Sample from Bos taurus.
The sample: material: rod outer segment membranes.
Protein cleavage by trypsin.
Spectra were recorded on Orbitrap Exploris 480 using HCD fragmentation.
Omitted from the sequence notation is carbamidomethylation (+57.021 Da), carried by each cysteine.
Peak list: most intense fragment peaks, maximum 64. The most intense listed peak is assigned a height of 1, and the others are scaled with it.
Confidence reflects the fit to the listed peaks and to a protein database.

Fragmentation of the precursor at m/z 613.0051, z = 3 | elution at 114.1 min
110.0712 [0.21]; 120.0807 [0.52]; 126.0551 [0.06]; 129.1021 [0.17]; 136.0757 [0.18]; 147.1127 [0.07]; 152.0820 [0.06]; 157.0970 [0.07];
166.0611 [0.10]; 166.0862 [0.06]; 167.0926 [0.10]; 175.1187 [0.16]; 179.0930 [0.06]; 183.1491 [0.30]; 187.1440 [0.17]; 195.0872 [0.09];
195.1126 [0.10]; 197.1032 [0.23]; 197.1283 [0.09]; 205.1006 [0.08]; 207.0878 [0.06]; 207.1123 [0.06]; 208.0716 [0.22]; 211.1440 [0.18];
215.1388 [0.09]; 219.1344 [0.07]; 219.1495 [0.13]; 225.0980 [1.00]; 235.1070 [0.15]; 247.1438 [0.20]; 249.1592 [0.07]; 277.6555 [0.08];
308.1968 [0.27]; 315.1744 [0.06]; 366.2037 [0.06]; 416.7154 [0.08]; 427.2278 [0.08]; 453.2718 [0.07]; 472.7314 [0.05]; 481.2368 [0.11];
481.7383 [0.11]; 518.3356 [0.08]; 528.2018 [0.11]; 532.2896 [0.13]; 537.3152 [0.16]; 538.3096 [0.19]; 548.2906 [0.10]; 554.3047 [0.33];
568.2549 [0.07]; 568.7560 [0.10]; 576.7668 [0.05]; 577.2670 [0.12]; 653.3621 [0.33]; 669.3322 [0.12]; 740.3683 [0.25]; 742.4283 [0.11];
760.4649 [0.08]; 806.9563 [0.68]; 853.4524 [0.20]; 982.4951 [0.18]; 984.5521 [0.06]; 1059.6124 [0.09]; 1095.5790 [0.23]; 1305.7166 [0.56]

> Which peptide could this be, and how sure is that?
SHPPIPILELADHIER
ID confidence: 99%

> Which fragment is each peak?
110.0712 Imm-H
175.1187 y1
183.1491 int PI-CO
195.1126 int PP
197.1032 a2
207.0878 b2-H2O
211.1440 int PI
225.0980 b2
277.6555 y4++
308.1968 int PPI
315.1744 b6++
427.2278 y7++
453.2718 int PILE
518.3356 int PPIPI
532.2896 b5
538.3096 y14+++
548.2906 y9++
554.3047 y4
653.3621 y11++
669.3322 y5
740.3683 y6
742.4283 b7
806.9563 y14++
853.4524 y7
982.4951 y8
984.5521 b9
1095.5790 y9
1305.7166 y11